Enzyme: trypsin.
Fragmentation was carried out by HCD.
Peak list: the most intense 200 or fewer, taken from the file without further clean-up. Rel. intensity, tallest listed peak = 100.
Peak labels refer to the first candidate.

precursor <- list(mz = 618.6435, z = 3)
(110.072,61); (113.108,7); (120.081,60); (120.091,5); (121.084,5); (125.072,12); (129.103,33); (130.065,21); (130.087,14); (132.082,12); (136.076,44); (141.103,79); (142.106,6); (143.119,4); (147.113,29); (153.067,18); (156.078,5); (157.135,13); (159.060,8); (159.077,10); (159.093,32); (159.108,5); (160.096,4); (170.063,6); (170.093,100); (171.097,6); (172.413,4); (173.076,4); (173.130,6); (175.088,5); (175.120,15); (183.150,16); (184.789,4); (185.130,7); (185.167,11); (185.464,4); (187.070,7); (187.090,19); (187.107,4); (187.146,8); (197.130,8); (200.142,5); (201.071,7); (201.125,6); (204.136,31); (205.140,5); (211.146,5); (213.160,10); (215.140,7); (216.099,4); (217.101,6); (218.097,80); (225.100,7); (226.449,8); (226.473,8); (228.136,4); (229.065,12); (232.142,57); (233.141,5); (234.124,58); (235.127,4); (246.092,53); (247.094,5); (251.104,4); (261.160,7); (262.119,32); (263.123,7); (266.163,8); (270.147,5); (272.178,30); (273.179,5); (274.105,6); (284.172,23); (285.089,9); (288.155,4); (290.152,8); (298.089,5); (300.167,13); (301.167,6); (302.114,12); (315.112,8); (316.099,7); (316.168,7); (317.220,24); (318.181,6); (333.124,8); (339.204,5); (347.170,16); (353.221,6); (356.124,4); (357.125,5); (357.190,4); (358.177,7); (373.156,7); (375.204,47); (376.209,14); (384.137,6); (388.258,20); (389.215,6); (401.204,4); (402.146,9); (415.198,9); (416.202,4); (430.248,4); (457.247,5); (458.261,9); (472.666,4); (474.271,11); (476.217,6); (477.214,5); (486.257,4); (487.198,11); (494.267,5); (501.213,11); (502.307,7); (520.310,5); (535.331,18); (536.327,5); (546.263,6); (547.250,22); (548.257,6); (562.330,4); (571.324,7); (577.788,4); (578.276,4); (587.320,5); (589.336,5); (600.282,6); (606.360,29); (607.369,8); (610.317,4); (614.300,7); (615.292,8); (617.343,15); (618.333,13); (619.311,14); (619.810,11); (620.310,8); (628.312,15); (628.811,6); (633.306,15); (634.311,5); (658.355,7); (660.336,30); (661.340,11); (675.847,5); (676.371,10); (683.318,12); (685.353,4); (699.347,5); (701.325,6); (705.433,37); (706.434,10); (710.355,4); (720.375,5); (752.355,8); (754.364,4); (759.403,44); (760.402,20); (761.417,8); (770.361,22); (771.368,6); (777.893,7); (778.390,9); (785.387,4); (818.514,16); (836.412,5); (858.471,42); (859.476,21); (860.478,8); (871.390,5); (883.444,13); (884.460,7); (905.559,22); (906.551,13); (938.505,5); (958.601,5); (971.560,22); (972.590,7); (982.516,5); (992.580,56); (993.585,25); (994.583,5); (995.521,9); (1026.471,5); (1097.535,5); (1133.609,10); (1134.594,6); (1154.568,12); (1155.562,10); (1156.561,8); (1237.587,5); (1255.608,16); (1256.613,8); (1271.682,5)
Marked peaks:
147.113,y1
284.172,y2
546.263,y4
633.306,y5
770.361,y6
883.444,y7
982.516,y8
1097.535,y9
1154.568,y10
577.788,y10++
1255.608,y11
628.312,y11++
720.375,y13++
777.893,y14++
300.167,b2
415.198,b3
129.103,y1-H2O
130.087,y1-NH3
266.163,y2-H2O
615.292,y5-H2O
752.355,y6-H2O
1237.587,y11-H2O
675.847,y12-H2O++
272.178,a2
274.105,int(TGD)
401.204,int(DALT)
487.198,int(HSFD)
110.072,immonium H
120.081,immonium F
159.093,immonium W
121.084,immonium F isotope
160.096,immonium W isotope
273.179,a2 isotope
301.167,b2 isotope
416.202,b3 isotope
628.811,y11++ isotope
634.311,y5 isotope
771.368,y6 isotope
778.390,y14++ isotope
1155.562,y10 isotope
1156.561,y10 2nd isotope
1256.613,y11 isotope
Likeliest peptide: LWDALTGDVLHSFDHK
Estimated confidence: confident
Mods: none | Molecular formula: C85H124N22O25 | Monoisotopic mass: 1852.9108 Da | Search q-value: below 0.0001 | Measured neutral mass: 1852.909 Da | Order not fixed by the main ion series: L1-W2, A4-L5, F13-D14
Apparently also in the isolation window: NMSSLVAFAIGK, 2+, precursor 619.33. Ions: y2 204.136, b2 246.092, y3 317.220, b3 333.124, y4 388.258, y6 606.360, y7 705.433, y8 818.514, y10 992.580